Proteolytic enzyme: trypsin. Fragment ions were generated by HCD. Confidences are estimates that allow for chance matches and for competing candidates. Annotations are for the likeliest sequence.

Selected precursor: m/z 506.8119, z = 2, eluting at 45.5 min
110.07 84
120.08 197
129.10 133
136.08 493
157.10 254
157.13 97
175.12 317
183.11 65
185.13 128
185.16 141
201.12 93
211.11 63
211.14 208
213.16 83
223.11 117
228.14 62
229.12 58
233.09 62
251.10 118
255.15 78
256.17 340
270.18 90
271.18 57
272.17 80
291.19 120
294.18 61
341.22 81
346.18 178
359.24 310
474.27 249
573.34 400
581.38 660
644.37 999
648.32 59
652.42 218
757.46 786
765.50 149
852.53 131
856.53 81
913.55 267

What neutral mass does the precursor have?
M = (m/z − 1.00728) × 2 = 1011.609 Da.

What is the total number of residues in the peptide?
Peptide length = 10 residues.

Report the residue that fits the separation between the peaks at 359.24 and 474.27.
Observed 115.03, residue mass 115.03, matched to aspartate (D).

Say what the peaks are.
175.12 (y1 +R) | 359.24 (y3 +AL) | 474.27 (y4 +D) | 573.34 (y5 +V) | 644.37 (y6 +A) | 757.46 (y7 +L) | 856.53 (y8 +V) | 913.55 (y9 +G) | 157.10 (b2 +VG) | 256.17 (b3 +V) | 271.18 (y2-NH3) | 129.10 (a2) | 157.13 (internal LA-CO) | 185.13 (internal LA) | 185.16 (internal VL-CO) | 213.16 (internal VL) | 270.18 (internal GVL) | 341.22 (internal GVLA)

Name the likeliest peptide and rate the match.
1. VGVLAVDALR | very strong, 99%

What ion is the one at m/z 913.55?
m/z 913.55 is identified as y9, representing the last 9 residues (GVLAVDALR), charge 1+.